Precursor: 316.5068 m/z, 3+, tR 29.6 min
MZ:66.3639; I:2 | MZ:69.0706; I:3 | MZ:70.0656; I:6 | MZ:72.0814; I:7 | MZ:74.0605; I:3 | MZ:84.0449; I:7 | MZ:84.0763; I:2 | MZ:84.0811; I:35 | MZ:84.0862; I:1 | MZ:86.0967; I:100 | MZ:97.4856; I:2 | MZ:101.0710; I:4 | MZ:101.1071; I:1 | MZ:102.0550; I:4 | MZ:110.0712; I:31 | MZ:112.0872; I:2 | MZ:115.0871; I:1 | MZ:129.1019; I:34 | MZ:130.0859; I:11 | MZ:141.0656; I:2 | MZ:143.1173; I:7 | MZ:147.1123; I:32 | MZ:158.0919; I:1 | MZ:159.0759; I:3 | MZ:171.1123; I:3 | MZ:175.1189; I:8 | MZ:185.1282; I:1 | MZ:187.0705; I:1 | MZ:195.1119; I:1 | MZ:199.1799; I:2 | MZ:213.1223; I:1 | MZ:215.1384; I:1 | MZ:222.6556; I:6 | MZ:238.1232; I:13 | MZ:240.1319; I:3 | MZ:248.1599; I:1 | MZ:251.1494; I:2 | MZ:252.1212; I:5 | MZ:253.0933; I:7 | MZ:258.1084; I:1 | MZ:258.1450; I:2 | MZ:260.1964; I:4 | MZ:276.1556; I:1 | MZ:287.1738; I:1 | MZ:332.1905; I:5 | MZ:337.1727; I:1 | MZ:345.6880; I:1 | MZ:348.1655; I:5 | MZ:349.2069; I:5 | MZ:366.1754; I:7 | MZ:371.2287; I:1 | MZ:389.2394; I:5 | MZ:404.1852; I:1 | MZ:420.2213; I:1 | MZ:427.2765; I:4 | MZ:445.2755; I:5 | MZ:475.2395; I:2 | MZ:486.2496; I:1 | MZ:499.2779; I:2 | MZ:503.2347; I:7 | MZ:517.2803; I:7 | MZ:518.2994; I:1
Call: HDLHLGQK
Confidence: 99%
Elemental formula: C41H66N14O12
Cleavages seen: 6 of 7
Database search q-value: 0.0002
Peak annotations: 86.0967 -> L/I immonium, 84.0811 -> K-NH3 immonium, 129.1019 -> y1-H2O, 147.1123 -> y1, 110.0712 -> H immonium, 130.0859 -> y1-NH3, 143.1173 -> internal LG-CO, 503.2347 -> b4, 253.0933 -> b2, 84.0449 -> Q-NH3 immonium, 366.1754 -> b3, 332.1905 -> y3, 348.1655 -> b3-H2O, 252.1212 -> b4^2+, 445.2755 -> y4, 101.0710 -> Q immonium, 74.0605 -> y1^2+, 171.1123 -> internal LG, 475.2395 -> a4, 251.1494 -> internal LH, 258.1450 -> y2-NH3, 101.1071 -> K immonium, 337.1727 -> b6^2+

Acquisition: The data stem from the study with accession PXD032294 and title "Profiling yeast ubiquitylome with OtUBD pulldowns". Origin (species): Saccharomyces cerevisiae. Experimental condition: material: whole cell lysate, affinity pulldown eluate; medium: YPD; time: mid-exponential phase. The protease used was trypsin. The peptides were measured on Q Exactive.